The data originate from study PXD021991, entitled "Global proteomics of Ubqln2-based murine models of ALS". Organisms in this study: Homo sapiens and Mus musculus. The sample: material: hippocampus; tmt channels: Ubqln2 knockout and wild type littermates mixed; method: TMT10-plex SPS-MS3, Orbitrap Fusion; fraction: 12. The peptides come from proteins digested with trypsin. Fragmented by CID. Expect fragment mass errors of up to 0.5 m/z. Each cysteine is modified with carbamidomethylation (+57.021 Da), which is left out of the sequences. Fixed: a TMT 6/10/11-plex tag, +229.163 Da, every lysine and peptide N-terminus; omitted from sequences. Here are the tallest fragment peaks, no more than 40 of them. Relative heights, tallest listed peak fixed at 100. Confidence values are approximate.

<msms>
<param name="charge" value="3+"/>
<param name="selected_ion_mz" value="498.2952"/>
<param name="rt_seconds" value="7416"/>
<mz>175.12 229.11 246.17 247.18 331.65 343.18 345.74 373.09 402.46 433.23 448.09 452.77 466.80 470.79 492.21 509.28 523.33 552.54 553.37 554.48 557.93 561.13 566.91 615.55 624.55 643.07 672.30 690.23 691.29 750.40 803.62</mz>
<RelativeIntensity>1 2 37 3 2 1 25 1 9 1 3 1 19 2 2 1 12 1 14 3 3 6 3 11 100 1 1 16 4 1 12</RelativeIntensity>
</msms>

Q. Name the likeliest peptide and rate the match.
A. LPLHIELSDAR (near certain)

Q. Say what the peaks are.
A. y2 = 246.17, y6(2+) or b4(2+) = 345.74, b5(2+) or y7(2+) = 402.46, y4 = 448.09, b6(2+) = 466.80, parent-18(3+) = 492.21, b7(2+) = 523.33, b3 = 553.37, b3 M+1 = 554.48, b8-18(2+) = 557.93, y5 = 561.13, b9-18(2+) = 615.55, b9(2+) = 624.55, y6 = 690.23, y6 M+1 = 691.29, b5 = 803.62

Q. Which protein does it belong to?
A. Transmembrane protein 132E (TMEM132E, Q6IEE7, Homo sapiens), residues 537 to 547; the same sequence is also encoded elsewhere (other genes: 1).